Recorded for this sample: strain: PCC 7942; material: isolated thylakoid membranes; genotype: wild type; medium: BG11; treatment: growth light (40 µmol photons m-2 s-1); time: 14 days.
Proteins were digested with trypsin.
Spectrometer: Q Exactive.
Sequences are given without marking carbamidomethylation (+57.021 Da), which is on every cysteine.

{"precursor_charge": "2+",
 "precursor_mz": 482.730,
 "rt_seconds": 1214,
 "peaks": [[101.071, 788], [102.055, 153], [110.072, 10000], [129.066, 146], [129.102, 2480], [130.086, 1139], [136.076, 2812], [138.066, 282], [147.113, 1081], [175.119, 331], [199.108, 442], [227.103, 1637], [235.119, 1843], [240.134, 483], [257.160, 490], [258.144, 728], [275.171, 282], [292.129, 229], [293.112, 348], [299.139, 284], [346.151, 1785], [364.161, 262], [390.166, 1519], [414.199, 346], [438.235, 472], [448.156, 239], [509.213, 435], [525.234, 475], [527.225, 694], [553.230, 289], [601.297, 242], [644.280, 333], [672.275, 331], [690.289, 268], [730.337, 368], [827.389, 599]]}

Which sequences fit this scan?
HPEYYQK [very strong]

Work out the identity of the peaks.
101.071 = immonium Q, 102.055 = immonium E, 110.072 = immonium H, 129.102 = y1-H2O, 130.086 = y1-NH3, 136.076 = immonium Y, 147.113 = y1, 199.108 = int PE-CO, 227.103 = int PE, 235.119 = b2, 257.160 = y2-H2O, 258.144 = y2-NH3, 275.171 = y2, 292.129 = int YQ, 293.112 = int EY, 346.151 = b3-H2O, 364.161 = b3, 390.166 = int PEY, 414.199 = y6²⁺, 438.235 = y3, 509.213 = b4-H2O, 527.225 = b4, 553.230 = int PEYY, 601.297 = y4, 672.275 = b5-H2O, 690.289 = b5, 730.337 = y5, 827.389 = y6

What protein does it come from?
DNA-directed RNA polymerase subunit beta (rpoB, Q31N17), residues 202 to 208 (shared; other genes: 1).

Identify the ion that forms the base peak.
Peak at m/z 110.072, assigned immonium H: the immonium ion of histidine.

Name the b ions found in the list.
b2, b3, b4 and b5.

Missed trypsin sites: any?
No missed sites.